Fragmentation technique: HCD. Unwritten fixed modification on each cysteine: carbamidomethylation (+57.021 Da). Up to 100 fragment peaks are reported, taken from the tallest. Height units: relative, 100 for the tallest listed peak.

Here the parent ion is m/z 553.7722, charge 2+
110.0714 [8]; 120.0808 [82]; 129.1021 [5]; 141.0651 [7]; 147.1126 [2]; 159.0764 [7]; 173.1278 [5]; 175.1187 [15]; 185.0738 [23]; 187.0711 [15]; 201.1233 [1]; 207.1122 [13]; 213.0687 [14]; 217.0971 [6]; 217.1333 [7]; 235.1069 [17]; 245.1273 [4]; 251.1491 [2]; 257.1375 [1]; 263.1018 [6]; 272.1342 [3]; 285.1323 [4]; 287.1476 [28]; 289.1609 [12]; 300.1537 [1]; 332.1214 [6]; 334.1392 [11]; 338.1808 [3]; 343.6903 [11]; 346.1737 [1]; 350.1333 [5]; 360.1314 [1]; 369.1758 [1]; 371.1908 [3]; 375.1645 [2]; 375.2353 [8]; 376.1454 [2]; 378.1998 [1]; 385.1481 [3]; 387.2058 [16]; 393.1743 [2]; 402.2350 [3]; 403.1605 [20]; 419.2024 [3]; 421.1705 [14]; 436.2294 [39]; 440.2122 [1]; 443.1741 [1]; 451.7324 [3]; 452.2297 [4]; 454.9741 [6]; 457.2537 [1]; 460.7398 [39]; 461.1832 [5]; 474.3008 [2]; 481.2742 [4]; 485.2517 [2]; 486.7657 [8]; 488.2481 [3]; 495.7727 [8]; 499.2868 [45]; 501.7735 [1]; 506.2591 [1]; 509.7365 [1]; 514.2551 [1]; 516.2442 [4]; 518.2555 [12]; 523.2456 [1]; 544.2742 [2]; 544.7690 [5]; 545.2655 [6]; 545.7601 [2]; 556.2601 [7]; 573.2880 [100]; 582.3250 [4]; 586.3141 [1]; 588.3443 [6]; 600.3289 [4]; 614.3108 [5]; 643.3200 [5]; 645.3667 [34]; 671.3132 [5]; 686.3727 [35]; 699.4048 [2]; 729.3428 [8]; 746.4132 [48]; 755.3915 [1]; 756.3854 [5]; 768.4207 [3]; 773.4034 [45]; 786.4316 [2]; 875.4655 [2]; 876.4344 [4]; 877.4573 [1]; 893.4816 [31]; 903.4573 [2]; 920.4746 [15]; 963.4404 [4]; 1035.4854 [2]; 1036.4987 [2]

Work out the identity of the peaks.
y(1) = 175.1187, y(2) = 289.1609, y(3) = 436.2294, y(4) = 573.2880, y(4)^2 = 287.1476, y(5) = 686.3727, y(5)^2 = 343.6903, y(6) = 773.4034, y(6)^2 = 387.2058, y(7) = 920.4746, y(7)^2 = 460.7398, y(8)^2 = 518.2555, b(2) = 187.0711, b(3) = 334.1392, b(4) = 421.1705, b(6) = 671.3132, y(2)-NH3 = 272.1342, y(3)-NH3 = 419.2024, y(4)-NH3 = 556.2601, y(6)-H2O = 755.3915, y(6)-H2O^2 = 378.1998, y(7)-H2O^2 = 451.7324, y(7)-NH3^2 = 452.2297, y(8)-NH3^2 = 509.7365, b(4)-H2O = 403.1605, b(5)-H2O = 516.2442, a(2) = 159.0764, a(4) = 393.1743, a(6) = 643.3200, precursor-H2O^2 = 544.7690, internal-SI-CO = 173.1278, internal-SI = 201.1233, internal-FS-CO = 207.1122, internal-FS-H2O = 217.0971, internal-FS = 235.1069, internal-IH = 251.1491, internal-HF-CO = 257.1375, internal-DF = 263.1018, internal-HF = 285.1323, internal-DFS-H2O = 332.1214, internal-SIH = 338.1808, internal-DFS = 350.1333, internal-FSIH = 485.2517, H immonium = 110.0714, F immonium = 120.0808, precursor-H2O^2 isotope = 545.2655

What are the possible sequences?
1) ADFSIHFNR (prob. 0.99)

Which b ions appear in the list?
b2, b3, b4 and b6.